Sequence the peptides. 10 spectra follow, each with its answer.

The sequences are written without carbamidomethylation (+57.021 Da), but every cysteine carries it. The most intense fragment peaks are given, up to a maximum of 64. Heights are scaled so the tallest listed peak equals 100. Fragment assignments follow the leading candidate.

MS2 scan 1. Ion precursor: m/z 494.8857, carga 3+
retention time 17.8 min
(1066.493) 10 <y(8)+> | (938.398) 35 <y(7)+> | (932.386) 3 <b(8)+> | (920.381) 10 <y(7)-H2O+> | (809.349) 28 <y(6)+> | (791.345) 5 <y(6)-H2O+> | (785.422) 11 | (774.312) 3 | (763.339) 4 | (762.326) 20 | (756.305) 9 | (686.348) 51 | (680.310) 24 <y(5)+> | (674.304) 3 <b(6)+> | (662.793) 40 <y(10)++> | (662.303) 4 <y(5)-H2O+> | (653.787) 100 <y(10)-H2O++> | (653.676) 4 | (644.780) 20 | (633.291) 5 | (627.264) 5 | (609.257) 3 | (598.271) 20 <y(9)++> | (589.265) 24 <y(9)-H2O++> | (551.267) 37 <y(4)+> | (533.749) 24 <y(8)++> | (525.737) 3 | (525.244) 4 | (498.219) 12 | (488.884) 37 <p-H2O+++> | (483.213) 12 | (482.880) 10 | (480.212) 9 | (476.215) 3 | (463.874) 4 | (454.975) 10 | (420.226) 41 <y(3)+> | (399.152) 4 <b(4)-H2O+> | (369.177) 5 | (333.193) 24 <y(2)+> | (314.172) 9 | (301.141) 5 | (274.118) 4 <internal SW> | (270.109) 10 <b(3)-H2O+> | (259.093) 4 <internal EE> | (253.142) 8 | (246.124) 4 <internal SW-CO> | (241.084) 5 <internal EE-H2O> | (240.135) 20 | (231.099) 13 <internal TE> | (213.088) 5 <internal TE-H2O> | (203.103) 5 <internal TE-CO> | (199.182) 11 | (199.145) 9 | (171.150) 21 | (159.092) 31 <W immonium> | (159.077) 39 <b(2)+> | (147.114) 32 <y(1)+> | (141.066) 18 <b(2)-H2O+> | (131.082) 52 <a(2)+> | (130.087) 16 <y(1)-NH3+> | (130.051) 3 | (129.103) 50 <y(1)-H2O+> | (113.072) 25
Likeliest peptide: GTEEKEEEMSWK (confidence 99%)
Share of listed intensity explained: 71%
Bond coverage: 10 of 11
Protein's organism: Homo sapiens
Observed mass: 1481.635 Da

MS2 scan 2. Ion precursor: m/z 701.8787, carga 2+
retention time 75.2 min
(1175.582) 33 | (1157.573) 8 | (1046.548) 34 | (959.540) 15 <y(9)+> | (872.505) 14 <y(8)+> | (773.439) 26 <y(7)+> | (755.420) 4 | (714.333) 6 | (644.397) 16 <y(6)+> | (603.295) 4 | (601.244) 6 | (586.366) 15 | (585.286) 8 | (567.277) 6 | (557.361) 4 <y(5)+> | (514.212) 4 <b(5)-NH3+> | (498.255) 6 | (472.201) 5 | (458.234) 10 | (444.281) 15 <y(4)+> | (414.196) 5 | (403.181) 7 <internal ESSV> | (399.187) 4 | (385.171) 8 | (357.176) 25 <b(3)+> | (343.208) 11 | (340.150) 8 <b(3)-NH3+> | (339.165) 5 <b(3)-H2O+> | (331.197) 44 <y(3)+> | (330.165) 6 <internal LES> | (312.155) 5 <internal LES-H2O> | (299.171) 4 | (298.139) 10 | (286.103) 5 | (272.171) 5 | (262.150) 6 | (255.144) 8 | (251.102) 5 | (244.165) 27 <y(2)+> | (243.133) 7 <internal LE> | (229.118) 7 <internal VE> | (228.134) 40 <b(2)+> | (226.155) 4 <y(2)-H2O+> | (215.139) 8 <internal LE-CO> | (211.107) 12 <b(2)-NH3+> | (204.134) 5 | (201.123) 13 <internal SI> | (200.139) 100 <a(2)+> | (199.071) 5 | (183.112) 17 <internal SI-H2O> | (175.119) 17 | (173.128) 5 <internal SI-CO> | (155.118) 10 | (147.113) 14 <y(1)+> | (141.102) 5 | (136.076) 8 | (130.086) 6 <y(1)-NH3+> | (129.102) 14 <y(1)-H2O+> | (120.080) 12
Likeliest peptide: NLESSVESIISPK (confidence 99%)
Share of listed intensity explained: 63%
Bond coverage: 11 of 12
Protein's organism: Homo sapiens
Observed mass: 1401.743 Da

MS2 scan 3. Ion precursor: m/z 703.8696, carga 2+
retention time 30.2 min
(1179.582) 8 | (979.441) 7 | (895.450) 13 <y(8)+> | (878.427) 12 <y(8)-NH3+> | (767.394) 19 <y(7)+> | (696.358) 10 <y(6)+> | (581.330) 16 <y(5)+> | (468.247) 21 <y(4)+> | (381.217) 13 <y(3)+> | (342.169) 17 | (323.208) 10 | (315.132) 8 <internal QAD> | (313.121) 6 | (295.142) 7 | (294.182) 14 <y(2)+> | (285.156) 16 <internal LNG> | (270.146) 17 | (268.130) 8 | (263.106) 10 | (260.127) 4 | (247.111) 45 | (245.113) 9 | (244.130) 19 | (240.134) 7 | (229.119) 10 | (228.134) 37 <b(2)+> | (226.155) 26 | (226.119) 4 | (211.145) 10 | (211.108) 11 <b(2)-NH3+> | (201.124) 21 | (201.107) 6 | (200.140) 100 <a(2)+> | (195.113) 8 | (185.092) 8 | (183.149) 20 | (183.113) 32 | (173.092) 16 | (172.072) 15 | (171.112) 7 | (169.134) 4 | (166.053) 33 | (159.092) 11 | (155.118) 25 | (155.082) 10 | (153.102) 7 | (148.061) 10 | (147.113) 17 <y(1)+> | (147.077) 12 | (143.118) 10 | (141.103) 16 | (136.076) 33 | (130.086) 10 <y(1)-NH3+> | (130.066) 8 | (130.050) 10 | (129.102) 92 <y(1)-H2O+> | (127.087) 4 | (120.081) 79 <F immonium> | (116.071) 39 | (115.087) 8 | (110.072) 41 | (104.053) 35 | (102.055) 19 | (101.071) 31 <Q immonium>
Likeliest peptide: NLNGLQADLSSFK (confidence 95%)
Share of listed intensity explained: 43%
Bond coverage: 9 of 12
Protein's organism: Homo sapiens
Observed mass: 1405.725 Da

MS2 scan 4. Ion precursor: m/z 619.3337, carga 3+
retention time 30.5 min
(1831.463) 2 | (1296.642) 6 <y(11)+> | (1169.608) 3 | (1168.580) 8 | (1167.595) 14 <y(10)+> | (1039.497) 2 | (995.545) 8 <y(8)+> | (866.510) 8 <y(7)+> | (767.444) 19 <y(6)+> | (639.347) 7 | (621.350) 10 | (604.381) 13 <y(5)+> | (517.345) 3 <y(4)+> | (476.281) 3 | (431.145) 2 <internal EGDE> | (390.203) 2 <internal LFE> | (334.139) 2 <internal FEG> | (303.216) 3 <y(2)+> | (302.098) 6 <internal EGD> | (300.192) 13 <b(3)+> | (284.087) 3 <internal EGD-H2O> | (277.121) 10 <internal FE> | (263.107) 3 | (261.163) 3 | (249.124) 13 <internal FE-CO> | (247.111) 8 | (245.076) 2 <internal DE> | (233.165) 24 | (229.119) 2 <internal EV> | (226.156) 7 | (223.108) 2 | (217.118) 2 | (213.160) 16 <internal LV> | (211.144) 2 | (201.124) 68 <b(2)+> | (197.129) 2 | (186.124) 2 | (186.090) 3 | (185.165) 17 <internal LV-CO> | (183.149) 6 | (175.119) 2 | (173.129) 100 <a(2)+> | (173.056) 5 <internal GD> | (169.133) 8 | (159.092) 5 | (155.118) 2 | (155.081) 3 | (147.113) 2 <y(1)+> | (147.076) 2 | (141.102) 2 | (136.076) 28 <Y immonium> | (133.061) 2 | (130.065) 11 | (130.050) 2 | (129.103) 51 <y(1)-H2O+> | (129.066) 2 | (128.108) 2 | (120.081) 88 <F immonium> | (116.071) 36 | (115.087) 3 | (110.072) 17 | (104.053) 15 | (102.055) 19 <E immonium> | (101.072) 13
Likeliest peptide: SLVLFEGDEVYSTIRK (confidence 99%)
Share of listed intensity explained: 70%
Bond coverage: 11 of 15
Protein's organism: Homo sapiens
Observed mass: 1854.979 Da

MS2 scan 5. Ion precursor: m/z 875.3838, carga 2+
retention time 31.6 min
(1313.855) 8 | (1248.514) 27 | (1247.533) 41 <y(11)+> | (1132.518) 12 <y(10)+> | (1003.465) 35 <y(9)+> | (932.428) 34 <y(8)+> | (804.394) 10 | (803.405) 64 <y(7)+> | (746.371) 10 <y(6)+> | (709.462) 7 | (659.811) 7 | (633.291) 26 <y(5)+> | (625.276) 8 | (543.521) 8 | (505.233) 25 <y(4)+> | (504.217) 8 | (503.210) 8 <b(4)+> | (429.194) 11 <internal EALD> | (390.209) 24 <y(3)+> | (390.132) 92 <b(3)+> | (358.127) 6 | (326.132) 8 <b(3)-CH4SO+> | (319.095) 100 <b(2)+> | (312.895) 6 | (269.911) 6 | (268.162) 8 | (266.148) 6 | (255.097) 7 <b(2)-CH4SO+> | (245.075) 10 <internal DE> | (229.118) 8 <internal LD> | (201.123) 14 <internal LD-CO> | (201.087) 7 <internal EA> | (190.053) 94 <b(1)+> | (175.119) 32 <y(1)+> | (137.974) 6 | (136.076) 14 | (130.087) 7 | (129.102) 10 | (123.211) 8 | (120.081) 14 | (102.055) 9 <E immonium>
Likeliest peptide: [Acetyl]-M[Oxidation]EALDEAEGLQDSQR (confidence 99%)
Share of listed intensity explained: 79%
Bond coverage: 13 of 14
Protein's organism: Homo sapiens
Observed mass: 1748.753 Da

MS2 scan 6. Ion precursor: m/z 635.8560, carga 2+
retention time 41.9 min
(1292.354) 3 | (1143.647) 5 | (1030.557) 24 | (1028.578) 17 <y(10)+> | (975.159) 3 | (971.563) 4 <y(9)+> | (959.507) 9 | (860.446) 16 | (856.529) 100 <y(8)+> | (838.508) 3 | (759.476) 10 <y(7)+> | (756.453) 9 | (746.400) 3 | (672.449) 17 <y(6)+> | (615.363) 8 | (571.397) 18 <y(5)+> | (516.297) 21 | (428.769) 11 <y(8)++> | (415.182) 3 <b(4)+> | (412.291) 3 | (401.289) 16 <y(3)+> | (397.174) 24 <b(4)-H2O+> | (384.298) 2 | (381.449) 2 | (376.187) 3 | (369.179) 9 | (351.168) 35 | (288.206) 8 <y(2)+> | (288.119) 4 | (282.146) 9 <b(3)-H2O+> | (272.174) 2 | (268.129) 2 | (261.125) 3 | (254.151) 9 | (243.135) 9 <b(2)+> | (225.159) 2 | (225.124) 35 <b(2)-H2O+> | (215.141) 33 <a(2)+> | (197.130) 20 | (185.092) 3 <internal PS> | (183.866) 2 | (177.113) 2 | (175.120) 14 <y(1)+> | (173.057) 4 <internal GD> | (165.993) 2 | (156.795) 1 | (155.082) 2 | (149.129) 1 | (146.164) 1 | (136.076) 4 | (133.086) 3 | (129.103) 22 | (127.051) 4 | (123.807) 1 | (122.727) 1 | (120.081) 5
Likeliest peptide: Q[Deamidated]LGDPSTGLLIR (confidence 99%)
Share of listed intensity explained: 57%
Bond coverage: 9 of 11
Protein's organism: Homo sapiens
Observed mass: 1269.697 Da

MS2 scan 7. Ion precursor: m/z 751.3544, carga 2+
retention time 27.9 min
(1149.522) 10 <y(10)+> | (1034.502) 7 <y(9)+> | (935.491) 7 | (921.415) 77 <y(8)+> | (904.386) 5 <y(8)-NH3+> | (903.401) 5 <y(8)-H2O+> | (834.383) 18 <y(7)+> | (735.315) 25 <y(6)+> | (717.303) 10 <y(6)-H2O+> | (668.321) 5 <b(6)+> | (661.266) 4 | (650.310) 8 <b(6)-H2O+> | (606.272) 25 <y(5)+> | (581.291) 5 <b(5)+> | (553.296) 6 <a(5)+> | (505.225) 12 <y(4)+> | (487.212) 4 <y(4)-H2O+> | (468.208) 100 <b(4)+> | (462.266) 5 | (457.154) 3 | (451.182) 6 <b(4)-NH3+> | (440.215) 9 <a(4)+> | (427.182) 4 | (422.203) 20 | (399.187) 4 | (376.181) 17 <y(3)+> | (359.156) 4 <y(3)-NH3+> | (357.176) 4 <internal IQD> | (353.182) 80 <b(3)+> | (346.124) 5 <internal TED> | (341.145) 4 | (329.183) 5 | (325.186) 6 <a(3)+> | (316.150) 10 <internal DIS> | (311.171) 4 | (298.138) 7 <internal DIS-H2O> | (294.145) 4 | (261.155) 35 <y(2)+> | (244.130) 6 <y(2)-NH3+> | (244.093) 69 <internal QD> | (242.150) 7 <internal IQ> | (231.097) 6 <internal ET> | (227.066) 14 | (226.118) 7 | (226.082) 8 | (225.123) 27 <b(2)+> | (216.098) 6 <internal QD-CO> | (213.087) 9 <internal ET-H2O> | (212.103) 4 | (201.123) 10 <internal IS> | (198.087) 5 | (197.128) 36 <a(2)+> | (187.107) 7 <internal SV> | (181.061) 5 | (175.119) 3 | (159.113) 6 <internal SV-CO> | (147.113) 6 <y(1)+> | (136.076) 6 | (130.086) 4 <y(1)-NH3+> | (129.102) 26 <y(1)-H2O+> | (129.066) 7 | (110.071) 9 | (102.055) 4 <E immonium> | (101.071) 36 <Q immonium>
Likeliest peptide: [Gln->pyro-Glu]-QIQDISVETEDNK (confidence 99%)
Share of listed intensity explained: 85%
Bond coverage: 11 of 12
Observed mass: 1500.694 Da

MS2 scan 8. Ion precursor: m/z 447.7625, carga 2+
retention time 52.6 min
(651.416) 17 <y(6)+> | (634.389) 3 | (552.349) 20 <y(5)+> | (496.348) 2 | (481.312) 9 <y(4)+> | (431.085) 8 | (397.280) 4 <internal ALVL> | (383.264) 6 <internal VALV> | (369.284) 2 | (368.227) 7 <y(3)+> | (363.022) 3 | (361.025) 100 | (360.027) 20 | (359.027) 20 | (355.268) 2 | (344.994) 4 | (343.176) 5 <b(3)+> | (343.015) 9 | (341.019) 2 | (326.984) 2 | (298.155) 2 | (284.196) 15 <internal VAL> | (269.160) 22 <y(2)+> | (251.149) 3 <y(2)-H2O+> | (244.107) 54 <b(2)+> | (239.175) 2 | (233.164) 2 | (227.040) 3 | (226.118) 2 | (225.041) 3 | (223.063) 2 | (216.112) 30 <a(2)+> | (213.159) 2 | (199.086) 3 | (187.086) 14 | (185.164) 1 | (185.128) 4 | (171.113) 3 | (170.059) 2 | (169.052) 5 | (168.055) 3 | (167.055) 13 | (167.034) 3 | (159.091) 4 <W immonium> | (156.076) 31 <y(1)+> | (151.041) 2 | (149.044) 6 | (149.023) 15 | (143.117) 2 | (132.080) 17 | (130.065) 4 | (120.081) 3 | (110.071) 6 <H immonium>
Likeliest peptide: GWVALVLH (confidence 99%)
Share of listed intensity explained: 44%
Bond coverage: 6 of 7
Protein's organism: Homo sapiens
Observed mass: 893.510 Da

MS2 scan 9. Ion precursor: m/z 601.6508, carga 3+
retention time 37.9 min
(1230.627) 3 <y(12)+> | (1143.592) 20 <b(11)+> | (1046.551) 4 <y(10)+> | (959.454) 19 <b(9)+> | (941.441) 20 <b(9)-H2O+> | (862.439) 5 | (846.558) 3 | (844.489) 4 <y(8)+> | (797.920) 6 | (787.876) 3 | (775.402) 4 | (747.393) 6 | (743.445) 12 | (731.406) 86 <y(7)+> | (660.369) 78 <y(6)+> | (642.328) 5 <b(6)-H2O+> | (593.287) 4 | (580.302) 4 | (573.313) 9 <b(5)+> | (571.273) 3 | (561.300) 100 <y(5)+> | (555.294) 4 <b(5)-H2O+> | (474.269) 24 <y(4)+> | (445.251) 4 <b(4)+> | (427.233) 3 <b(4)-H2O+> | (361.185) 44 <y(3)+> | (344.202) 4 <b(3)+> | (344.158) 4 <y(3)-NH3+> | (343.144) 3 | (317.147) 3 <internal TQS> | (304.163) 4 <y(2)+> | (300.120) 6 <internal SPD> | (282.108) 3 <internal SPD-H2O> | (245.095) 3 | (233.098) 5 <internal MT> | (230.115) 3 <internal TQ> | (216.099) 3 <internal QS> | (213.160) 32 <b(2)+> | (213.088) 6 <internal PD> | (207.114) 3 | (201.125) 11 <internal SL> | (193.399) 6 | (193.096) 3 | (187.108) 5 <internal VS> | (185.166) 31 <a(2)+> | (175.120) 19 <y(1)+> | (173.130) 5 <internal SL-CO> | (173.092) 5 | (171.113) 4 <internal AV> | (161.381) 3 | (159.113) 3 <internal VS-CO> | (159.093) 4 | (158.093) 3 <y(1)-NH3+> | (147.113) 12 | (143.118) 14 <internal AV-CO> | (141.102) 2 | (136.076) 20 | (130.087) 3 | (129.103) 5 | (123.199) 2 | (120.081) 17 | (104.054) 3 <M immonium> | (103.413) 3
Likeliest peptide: IVMTQSPDSLAVSLGER (confidence 99%)
Share of listed intensity explained: 81%
Bond coverage: 13 of 16
Protein's organism: Homo sapiens
Observed mass: 1801.931 Da

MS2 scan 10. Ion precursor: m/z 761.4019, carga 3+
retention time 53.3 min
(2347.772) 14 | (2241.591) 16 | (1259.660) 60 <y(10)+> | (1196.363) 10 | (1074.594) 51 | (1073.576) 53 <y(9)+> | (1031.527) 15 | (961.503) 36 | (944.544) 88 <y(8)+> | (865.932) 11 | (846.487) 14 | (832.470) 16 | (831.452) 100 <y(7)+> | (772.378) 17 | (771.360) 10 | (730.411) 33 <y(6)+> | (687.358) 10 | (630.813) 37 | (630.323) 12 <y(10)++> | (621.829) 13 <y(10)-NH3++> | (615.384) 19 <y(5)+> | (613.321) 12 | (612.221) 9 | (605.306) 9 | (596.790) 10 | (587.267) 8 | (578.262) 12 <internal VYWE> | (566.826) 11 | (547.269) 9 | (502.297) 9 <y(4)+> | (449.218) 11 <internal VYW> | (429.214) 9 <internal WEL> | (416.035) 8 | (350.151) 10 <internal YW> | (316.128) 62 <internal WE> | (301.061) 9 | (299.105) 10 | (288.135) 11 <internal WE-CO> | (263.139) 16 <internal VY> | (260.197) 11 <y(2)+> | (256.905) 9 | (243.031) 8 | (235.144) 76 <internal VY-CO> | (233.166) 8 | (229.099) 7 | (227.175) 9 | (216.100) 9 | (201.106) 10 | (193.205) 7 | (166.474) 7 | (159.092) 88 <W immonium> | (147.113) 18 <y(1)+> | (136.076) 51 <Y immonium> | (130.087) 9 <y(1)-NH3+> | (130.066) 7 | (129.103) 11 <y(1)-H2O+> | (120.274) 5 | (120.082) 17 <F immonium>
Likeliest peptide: [Acetyl]-RRMFKVYWELTDLNQIK (confidence 90%)
Share of listed intensity explained: 65%
Bond coverage: 9 of 16
Protein's organism: Homo sapiens
Observed mass: 2281.184 Da

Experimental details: The sample under study is from Homo sapiens. Method used for fragmentation: HCD.